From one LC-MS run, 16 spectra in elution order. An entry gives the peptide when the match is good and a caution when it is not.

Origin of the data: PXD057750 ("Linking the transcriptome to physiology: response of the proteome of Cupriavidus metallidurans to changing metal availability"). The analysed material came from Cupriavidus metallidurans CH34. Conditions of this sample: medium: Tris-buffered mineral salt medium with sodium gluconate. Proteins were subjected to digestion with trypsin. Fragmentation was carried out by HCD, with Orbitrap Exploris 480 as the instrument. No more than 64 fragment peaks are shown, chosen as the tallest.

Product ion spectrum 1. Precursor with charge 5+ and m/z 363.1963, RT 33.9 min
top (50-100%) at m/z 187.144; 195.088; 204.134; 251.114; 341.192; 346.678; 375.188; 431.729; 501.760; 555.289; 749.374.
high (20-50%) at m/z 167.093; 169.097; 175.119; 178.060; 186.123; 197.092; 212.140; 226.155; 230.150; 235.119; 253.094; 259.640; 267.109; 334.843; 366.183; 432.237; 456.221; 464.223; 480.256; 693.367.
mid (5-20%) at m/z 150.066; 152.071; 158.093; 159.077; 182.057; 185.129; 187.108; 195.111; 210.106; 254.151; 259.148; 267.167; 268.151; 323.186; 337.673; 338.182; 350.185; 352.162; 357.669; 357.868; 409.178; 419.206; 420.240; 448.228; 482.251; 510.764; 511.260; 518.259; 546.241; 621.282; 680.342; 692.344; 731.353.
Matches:
1. TKPH[Oxidation]VNVGTIGHVDHGK, 0.50
2. TKP[Oxidation]HVNVGTIGHVDHGK, 0.25
3. something unlisted, 0.25
These differ only in where the modification sits.
Ion assignments for the leading candidate: y2 204.134, y3 341.192, y4 456.221, y5 555.289, y6 692.344, y6(2+) 346.678, y7 749.374, y7(2+) 375.188, y8(2+) 431.729, y9(2+) 482.251, y10(2+) 510.764, b2 230.150, b4 480.256, b6 693.367, y2-H2O 186.123, y2-NH3 187.108, y6-H2O(2+) 337.673, y7-H2O 731.353, y7-H2O(2+) 366.183, y10-H2O(2+) 501.760, b2-H2O 212.140, b6-H2O(2+) 338.182, internal GT 159.077, internal GH-CO 167.093, internal GH 195.088, internal KP 226.155, internal PH[Oxidation] 251.114, internal DH 253.094, internal PH[Oxidation]V 350.185, internal HVD 352.162, internal PH[Oxidation]VN 464.223

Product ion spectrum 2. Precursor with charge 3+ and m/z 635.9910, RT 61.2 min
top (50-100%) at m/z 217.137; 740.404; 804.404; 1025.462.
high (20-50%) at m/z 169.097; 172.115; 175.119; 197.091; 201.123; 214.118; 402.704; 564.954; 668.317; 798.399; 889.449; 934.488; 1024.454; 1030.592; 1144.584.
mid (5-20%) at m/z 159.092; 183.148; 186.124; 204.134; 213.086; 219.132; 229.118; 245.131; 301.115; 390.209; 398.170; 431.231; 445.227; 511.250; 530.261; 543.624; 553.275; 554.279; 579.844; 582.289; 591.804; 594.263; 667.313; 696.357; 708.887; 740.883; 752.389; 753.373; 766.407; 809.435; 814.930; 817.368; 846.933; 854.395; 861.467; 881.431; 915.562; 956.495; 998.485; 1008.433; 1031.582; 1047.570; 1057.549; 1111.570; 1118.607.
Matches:
1. VNPN[Deamidated]GGAIALGHPLGM[Oxidation]SGAR, 0.90
Ion assignments: y1 175.119, y4 390.209, y6 594.263, y8 804.404, y8(2+) 402.704, y10 998.485, y11 1111.570, y12(2+) 591.804, y16(2+) 740.883, y17(2+) 798.399, y18(2+) 846.933, y18(3+) 564.954, b2 214.118, y8-CH4SO 740.404, y10-CH4SO 934.488, y11-CH4SO 1047.570, y12-CH4SO 1118.607, y16-CH4SO(2+) 708.887, y17-CH4SO(2+) 766.407, y18-CH4SO(2+) 814.930, b2-NH3 197.091, a2 186.124, internal N[Deamidated]GGA 301.115, internal PN[Deamidated]GGA 398.170, internal PN[Deamidated]GGAI 511.250

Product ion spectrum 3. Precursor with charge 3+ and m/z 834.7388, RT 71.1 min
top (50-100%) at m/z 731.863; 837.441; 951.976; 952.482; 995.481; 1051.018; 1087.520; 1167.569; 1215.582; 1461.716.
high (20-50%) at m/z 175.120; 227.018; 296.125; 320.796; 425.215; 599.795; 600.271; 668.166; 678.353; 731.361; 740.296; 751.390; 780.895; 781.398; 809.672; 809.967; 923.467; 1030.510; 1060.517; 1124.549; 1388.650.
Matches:
1. APSEQSGGDLVFVQGH[Carbamidomethyl]SAPGVYSR, 0.70
2. something unlisted, 0.30
Ion assignments: y1 175.120, y3 425.215, y6 678.353, y9 1030.510, y10 1087.520, y11 1215.582, y13 1461.716, y13(2+) 731.361, y14(2+) 780.895, y15(2+) 837.441, y17(2+) 923.467, y18(2+) 951.976, y19(2+) 995.481, y22(2+) 1167.569, b6 600.271, y11-NH3(2+) 599.795, y20-NH3(2+) 1051.018, y13(2+) M+1 731.863, y14(2+) M+1 781.398, y18(2+) M+1 952.482

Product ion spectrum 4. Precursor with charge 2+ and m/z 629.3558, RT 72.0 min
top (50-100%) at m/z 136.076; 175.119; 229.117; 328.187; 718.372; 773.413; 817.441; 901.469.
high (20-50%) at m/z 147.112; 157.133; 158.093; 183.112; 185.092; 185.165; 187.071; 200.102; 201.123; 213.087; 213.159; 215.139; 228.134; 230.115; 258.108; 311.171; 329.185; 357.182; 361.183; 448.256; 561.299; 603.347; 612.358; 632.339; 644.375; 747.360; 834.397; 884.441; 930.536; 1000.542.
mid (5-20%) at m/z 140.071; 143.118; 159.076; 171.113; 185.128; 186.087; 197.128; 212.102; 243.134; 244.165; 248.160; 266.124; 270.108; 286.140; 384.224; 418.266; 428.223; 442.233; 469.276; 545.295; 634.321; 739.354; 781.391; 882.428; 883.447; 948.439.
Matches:
1. IDVLVN[Deamidated]NAGITK, 0.95
Ion assignments: y1 147.112, y2 248.160, y4 418.266, y6 603.347, y7 718.372, y8 817.441, y9 930.536, b2 229.117, b3 328.187, a2 201.123, internal LVN[Deamidated]N 442.233

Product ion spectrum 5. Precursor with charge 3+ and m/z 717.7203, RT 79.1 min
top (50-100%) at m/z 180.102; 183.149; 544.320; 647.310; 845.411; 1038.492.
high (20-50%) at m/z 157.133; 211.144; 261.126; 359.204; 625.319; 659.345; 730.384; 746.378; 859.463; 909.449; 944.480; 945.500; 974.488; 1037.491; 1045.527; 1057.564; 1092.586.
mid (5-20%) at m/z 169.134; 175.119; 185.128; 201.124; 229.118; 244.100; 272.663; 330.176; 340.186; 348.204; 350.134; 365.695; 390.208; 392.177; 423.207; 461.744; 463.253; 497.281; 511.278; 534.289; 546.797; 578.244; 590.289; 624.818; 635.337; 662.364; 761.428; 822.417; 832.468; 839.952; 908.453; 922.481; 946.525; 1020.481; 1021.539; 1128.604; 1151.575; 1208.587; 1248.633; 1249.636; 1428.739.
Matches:
1. LM[Oxidation]PLHISNVALVDAN[Deamidated]GKPSR via the M+2 peak, 0.45
2. something unlisted, 0.55
Ion assignments: y1 175.119, y3 359.204, y5 544.320, y5(2+) 272.663, y6 659.345, y6(2+) 330.176, y7 730.384, y7(2+) 365.695, y8 845.411, y8(2+) 423.207, y9 944.480, y10 1057.564, y11 1128.604, y14 1428.739, y16(2+) 839.952, b2 261.126, b8 922.481, b8(2+) 461.744, b9 1021.539, b9(2+) 511.278, b10 1092.586, b10(2+) 546.797, internal PLH 348.204, internal PLHISN 662.364

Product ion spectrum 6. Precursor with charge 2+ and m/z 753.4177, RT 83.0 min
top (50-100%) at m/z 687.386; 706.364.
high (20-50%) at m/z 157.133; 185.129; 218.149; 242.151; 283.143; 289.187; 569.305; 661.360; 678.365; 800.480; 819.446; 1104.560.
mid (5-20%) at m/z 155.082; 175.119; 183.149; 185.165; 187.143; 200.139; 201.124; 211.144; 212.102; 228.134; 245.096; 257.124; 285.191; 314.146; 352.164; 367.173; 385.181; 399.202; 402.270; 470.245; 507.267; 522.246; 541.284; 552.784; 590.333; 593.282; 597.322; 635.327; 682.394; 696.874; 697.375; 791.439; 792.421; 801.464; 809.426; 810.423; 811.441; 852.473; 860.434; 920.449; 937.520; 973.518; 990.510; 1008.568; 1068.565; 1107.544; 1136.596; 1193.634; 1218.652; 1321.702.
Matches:
1. IAGAGGAAHLPGMIAAK, 0.99
Ion assignments: y2 218.149, y3 289.187, y4 402.270, y6 590.333, y7 687.386, y9 937.520, y10 1008.568, y13 1193.634, y13(2+) 597.322, y15 1321.702, y15(2+) 661.360, y16(2+) 696.874, b2 185.129, b3 242.151, b8 569.305, b9 706.364, b10 819.446, b12 973.518, b13 1104.560, b13(2+) 552.784, y2-H2O 200.139, y2-NH3 201.124, a2 157.133, a9 678.365, internal PG 155.082, internal LP-CO 183.149, internal LP 211.144, internal AGAG 257.124, internal PGMIA 470.245, internal PGMIAA 541.284, y16(2+) M+1 697.375

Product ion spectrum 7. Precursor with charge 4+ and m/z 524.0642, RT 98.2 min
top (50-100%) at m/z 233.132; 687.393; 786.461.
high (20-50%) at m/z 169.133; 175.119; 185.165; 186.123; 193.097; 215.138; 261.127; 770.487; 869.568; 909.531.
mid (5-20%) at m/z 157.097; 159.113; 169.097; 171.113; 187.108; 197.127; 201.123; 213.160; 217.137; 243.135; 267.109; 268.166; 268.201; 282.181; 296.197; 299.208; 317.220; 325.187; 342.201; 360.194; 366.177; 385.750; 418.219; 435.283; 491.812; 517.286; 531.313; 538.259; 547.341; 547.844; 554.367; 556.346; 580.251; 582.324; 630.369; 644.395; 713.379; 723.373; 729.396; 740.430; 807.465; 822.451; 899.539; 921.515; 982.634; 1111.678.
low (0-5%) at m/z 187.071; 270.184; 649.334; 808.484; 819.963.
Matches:
1. GVIK[Carbamidomethyl]VGEEIEIVGIRPTVK, 0.35
2. something unlisted, 0.65
Ion assignments: y7 770.487, y7(2+) 385.750, y8 869.568, y8(2+) 435.283, y9 982.634, y10 1111.678, y10(2+) 556.346, y15(2+) 819.963, b2 157.097, b3 270.184, b5 554.367, b7 740.430, y10-H2O(2+) 547.341, y10-H2O(2+) M+1 547.844

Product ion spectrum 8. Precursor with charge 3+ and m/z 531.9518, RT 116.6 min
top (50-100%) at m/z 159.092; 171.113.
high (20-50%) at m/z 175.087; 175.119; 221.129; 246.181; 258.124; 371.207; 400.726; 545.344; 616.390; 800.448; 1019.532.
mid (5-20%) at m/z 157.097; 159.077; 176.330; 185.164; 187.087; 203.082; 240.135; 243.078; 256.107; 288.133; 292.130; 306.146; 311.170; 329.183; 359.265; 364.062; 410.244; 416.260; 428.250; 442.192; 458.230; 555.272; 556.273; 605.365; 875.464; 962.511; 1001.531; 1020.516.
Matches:
1. VAVGTFGSGW[Oxidation]AWLVK, 0.75
2. something unlisted, 0.25
Ion assignments: y2 246.181, y3 359.265, y4 545.344, y8 962.511, y9 1019.532, b2 171.113, b5 428.250, b5-H2O 410.244, internal VG 157.097, internal GT 159.077, internal AW 258.124, internal GTF-H2O 288.133, internal FGS 292.130, internal GTF 306.146, internal AVGT 329.183, internal AWL 371.207, W immonium 159.092

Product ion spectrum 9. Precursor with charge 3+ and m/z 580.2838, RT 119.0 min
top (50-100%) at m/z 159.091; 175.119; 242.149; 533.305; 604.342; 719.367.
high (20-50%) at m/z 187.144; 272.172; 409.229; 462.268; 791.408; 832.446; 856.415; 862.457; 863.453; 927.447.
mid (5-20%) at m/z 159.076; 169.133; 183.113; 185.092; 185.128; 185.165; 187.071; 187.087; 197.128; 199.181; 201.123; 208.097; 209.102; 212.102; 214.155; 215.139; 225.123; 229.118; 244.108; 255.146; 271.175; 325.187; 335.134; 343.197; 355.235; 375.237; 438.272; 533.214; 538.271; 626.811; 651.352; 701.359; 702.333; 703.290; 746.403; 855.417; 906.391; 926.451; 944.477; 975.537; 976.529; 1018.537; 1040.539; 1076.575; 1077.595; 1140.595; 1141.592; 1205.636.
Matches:
1. AAGWNGYWIDAASSLR via the M+1 peak, 0.99
Ion assignments: y1 175.119, y3 375.237, y4 462.268, y5 533.305, y6 604.342, y7 719.367, y8 832.446, y9 1018.537, b8 906.391, y2-NH3 271.175, y7-H2O 701.359, y7-NH3 702.333, b7-NH3 703.290, internal NGY 335.134, W immonium 159.091

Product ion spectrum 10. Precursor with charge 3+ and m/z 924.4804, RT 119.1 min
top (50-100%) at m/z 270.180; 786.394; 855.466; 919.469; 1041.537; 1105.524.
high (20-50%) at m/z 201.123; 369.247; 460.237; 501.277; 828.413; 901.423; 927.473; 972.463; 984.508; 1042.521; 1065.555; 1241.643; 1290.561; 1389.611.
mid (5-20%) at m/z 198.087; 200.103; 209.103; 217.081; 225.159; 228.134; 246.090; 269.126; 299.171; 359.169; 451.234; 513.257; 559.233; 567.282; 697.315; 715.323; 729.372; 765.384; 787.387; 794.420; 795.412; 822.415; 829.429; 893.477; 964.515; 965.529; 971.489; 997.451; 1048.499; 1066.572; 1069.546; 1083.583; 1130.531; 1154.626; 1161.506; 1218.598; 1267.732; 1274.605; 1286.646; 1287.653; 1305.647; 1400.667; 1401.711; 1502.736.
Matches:
1. GVLVN[Deamidated]SGEAVGVIAAQSIGEPGTQLTM[Oxidation]R, 0.80
2. something unlisted, 0.20
Ion assignments: y6 765.384, y7 822.415, y8 919.469, y8(2+) 460.237, y9 1048.499, y10 1105.524, y11 1218.598, y12 1305.647, b3 270.180, b4 369.247, b9 828.413, b10 927.473, b11 984.508, b12 1083.583, y8-CH4SO 855.466, y8-H2O(2+) 451.234, y10-CH4SO 1041.537, y12-CH4SO 1241.643, y12-H2O 1287.653, b12-H2O 1065.555, internal AVG 228.134

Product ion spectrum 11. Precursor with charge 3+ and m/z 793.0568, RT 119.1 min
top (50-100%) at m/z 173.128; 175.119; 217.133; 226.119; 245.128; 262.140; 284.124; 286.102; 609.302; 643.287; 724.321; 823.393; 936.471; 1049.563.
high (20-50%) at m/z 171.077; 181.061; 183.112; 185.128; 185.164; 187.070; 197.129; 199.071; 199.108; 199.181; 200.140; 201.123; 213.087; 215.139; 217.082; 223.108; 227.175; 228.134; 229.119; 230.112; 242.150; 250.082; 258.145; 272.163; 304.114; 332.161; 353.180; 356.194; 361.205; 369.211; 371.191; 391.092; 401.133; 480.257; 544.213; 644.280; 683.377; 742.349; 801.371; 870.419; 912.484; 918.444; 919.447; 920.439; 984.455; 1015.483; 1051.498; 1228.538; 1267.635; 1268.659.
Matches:
1. DQHYVVQNDEVIIVDEFTGR via the M+1 peak, 0.99
Ion assignments: y1 175.119, y4 480.257, y5 609.302, y6 724.321, y7 823.393, y8 936.471, y9 1049.563, b4 544.213, b5 643.287, b6 742.349, b7 870.419, b8 984.455, b10 1228.538, y8-NH3 919.447

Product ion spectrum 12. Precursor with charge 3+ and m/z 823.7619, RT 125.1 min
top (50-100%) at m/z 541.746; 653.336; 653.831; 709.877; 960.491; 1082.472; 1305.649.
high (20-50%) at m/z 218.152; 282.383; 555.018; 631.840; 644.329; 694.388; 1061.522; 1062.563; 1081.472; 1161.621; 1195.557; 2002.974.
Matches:
1. YAEKDFGGVDILVN[Deamidated]NAGIQFVAK, 0.30
2. YAEKDFGGVDILVNN[Deamidated]AGIQFVAK, 0.25
3. YAEKDFGGVDILVNNAGIQ[Deamidated]FVAK, 0.05
4. something unlisted, 0.40
These differ only in where the modification sits.
Ion assignments for the leading candidate: y2 218.152, y10 1062.563, y11 1161.621, y13(2+) 694.388, b10 1082.472, b10(2+) 541.746, b11 1195.557

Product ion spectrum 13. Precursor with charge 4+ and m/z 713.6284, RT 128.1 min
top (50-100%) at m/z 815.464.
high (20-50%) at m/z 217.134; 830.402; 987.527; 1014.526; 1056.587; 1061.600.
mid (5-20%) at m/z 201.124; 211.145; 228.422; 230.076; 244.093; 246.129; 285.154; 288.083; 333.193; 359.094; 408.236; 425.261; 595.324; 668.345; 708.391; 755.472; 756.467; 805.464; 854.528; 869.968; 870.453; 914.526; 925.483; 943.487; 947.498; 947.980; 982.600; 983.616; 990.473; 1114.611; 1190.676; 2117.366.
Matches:
1. DGDFGKPIIAVVN[Deamidated]SFTQFVPGHVHLR, 0.80
2. DGDFGKPIIAVVNSFTQ[Deamidated]FVPGHVHLR, 0.10
Ion assignments for the leading candidate: y3 425.261, y7 815.464, y7(2+) 408.236, y8 914.526, y9 1061.600, b3 288.083, b8 830.402, b9 943.487, b10 1014.526, b9-H2O 925.483, internal PI 211.145, internal FGK 333.193

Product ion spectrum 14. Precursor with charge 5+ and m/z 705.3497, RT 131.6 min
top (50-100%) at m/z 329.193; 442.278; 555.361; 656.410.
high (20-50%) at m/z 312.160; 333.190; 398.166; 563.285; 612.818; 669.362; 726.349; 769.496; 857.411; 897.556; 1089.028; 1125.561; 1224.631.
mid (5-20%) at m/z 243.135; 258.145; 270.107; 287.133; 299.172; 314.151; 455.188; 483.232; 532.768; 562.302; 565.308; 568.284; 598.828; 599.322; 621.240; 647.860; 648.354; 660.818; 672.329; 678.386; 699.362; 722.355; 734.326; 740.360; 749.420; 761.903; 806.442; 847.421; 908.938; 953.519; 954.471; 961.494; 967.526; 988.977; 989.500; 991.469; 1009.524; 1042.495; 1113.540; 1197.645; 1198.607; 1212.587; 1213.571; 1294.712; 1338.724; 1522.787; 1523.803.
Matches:
1. SEMC[Carbamidomethyl]LILESLGIPVEVHHHEVAGQGQN[Ammonia-loss]EIGTR, 0.35
2. something unlisted, 0.65
Ion assignments: y3 333.190, y6 672.329, y8 857.411, y10 1042.495, y11 1113.540, y12 1212.587, y20(2+) 1089.028, y20(3+) 726.349, b5 621.240, b6 734.326, b7 847.421, b17(2+) 954.471

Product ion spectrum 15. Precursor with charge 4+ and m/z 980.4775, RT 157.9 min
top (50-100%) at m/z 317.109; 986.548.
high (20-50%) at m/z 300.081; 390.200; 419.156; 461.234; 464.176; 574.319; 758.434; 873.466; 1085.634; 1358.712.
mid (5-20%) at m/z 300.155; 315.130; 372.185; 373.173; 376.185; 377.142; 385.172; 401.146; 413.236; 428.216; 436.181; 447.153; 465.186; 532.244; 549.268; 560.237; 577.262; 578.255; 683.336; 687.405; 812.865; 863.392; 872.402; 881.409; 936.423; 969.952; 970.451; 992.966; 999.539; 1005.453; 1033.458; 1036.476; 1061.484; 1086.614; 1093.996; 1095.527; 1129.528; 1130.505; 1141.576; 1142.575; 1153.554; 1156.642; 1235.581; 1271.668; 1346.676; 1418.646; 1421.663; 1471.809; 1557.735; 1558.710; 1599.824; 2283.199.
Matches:
1. SNDFLFTSESVSEGHPDK[Carbamidomethyl]VADQISDAVLDAILAQDK, 0.30
2. something unlisted, 0.70
Ion assignments: y3 390.200, y4 461.234, y5 574.319, y6 687.405, y7 758.434, y8 873.466, y9 986.548, y10 1085.634, y11 1156.642, y12 1271.668, y13 1358.712, y14 1471.809, y21(2+) 1141.576, y25(2+) 1346.676, b3 317.109, b4 464.176, b5 577.262, b32(3+) 1153.554, y3-H2O 372.185, y3-NH3 373.173, b3-NH3 300.081, b4-NH3 447.153, b5-NH3 560.237, b20-H2O(2+) 1093.996, a4 436.181, a5 549.268, internal LDA 300.155, internal ADQ 315.130, internal DFL 376.185, internal NDF 377.142, internal LDAI 413.236, internal ADQI 428.216, internal PDK[Carbamidomethyl]VAD 683.336

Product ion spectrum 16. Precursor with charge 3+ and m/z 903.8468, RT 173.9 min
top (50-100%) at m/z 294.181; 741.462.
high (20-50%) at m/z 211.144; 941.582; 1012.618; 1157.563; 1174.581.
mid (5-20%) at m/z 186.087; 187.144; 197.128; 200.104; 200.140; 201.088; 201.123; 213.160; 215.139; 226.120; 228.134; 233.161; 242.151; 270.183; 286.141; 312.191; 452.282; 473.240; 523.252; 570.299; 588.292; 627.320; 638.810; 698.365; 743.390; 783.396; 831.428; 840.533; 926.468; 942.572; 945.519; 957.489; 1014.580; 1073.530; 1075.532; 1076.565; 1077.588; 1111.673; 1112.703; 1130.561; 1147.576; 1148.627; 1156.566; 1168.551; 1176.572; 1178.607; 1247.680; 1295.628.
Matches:
1. LPFDPIQDFTPITLVATVPSVLVAR, 0.90
Ion assignments: y7 741.462, y8 840.533, y9 941.582, y10 1012.618, y11 1111.673, b2 211.144, b4 473.240, b5 570.299, b8 926.468, b9 1073.530, b10 1174.581, b10-H2O 1156.566, b10-NH3 1157.563, internal IT-CO 187.144, internal VP 197.128, internal TV 201.123, internal LV 213.160, internal IT 215.139, internal IQ 242.151, internal TPI-H2O 294.181, internal TPI 312.191